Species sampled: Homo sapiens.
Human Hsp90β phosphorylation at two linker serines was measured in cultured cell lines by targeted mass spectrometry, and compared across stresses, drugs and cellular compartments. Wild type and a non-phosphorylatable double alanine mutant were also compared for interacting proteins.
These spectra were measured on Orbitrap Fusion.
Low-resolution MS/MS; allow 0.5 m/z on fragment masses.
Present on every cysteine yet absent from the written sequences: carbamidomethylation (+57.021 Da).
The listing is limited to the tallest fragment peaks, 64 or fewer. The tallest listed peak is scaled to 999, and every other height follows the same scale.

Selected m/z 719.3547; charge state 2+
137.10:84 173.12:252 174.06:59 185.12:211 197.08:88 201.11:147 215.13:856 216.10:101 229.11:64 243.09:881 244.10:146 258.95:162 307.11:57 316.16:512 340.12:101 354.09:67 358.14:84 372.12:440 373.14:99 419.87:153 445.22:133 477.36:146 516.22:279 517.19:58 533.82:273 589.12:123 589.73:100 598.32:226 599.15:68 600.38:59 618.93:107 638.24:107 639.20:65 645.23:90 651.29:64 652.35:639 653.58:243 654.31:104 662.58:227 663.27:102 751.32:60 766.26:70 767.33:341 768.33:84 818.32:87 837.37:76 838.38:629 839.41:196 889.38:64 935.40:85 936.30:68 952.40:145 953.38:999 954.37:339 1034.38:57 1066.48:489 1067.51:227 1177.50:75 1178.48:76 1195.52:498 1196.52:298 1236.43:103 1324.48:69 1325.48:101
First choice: LEELDADK[+8.0142]AEMR[+10.0083]
Confidence in the match: 99%
Runners-up: none close
Molecular formula: C46[13C]12H98N10[15N]6O23S; Monoisotopic mass: 1436.6936 Da; Mass error: +0.9 ppm; Intensity explained: 73%; Backbone bonds with an ion: 11 of 11; From protein: ATP-binding cassette sub-family F member 2 (ABCF2, Q9UG63); Observed mass: 1436.695 Da
Assignments: 185.12 y1+; 316.16 y2+; 445.22 y3+; 516.22 y4+; 652.35 y5+; 767.33 y6+; 838.38 y7+; 419.87 y7++; 953.38 y8+; 477.36 y8++; 1066.48 y9+; 533.82 y9++; 1195.52 y10+; 598.32 y10++; 1324.48 y11+; 663.27 y11++; 243.09 b2+; 372.12 b3+; 935.40 y8-H2O+; 1177.50 y10-H2O+; 1178.48 y10-NH3+; 354.09 b3-H2O+; 1236.43 b11-NH3+; 215.13 a2+; 373.14 b3+ M+1; 517.19 y4+ M+1; 839.41 y7+ M+1; 954.37 y8+ M+1; 1067.51 y9+ M+1; 1196.52 y10+ M+1